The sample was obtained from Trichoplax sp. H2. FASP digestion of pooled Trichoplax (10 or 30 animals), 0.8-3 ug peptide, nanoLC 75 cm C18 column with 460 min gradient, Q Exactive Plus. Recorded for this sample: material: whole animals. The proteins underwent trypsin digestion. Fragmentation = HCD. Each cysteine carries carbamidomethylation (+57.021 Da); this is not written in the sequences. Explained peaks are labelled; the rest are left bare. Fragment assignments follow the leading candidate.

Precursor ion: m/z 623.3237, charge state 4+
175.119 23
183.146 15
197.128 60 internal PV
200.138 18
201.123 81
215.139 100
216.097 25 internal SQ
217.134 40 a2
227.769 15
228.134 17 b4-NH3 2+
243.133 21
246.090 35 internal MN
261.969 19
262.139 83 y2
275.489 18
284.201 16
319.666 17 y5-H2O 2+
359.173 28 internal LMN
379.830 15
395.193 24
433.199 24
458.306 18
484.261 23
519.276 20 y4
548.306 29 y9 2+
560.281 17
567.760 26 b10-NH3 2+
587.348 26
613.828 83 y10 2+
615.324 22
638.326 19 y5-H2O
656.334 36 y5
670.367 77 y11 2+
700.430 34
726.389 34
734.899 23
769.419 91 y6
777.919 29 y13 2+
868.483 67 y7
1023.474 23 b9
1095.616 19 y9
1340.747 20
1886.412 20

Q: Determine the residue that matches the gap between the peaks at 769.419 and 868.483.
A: The spacing of 99.064 matches valine (V), whose residue mass is 99.068.

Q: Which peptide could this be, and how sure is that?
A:
- FPVKDYDASQLMNIVLHKEDK | almost certain

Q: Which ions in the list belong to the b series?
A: b9.